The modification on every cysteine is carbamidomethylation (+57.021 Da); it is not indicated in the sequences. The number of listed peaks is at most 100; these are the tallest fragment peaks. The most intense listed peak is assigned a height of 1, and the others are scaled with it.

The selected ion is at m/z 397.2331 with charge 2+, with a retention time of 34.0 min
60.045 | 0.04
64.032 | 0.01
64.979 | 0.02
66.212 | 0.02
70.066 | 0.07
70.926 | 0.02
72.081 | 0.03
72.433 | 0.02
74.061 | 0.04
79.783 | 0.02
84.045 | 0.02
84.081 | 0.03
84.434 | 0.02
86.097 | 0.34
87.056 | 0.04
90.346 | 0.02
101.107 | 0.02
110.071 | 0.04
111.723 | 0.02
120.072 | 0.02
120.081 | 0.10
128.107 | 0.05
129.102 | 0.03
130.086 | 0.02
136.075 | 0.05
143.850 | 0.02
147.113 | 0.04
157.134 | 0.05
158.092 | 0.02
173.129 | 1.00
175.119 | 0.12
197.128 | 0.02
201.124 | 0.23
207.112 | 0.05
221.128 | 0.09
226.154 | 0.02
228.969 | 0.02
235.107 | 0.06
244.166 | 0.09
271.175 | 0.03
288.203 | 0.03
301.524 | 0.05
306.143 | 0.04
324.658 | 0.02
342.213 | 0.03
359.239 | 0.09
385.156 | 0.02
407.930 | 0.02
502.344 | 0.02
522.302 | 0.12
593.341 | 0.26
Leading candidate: SLAYALR (0.99)
Precursor mass error: +2.8 ppm | Explained intensity: 72% | Cleavages seen: 5 of 6 | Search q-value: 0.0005 | Protein: Phenylalanine--tRNA ligase beta subunit (pheT, A0ABY6I5A8) | Position in protein: 796-802 | Taxon: Streptomyces peucetius | Precursor neutral mass: 792.452 Da
Assignments:
175.12: y1
288.20: y2
359.24: y3
522.30: y4
593.34: y5
201.12: b2
158.09: y1-17
271.18: y2-17
342.21: y3-17
60.05: a1
173.13: a2
244.17: a3
207.11: int. AY-28
235.11: int. AY
306.14: int. AYA
86.10: L/I immonium
136.08: Y immonium

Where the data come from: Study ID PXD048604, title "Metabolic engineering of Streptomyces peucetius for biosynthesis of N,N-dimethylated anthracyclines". The analysed material came from Streptomyces peucetius subsp. caesius. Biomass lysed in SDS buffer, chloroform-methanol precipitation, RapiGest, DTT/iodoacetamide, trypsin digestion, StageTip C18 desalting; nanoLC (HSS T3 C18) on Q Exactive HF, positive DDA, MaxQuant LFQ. Protein cleavage by trypsin. The measurements used Q Exactive HF as the mass spectrometer and HCD for fragmentation.